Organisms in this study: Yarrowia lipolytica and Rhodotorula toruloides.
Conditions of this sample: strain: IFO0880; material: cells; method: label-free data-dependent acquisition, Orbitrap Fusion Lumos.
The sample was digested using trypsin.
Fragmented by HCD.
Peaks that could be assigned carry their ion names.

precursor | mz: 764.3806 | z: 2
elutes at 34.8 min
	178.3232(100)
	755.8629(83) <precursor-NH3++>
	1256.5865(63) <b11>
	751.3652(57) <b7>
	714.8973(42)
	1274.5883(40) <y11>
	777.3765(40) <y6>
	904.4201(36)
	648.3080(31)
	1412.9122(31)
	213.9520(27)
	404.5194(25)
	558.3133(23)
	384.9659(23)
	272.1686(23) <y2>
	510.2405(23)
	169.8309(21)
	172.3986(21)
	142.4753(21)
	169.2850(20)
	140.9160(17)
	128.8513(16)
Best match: PRVGPEDDNYLPR
How sure: 90%
Modifications: none | Chemical formula: C66H102N20O22 | Theoretical neutral mass: 1526.7478 Da | Mass error: -0.7 ppm | Matched intensity: 39% | Bond coverage: 3 of 12 | Source protein: Uncharacterized protein (Rt10032_c13g5095, A0A511KL23) | Neutral mass: 1526.747 Da | Order not fixed by the main ion series: P1-R2, V3-D7, D8-L11, P12-R13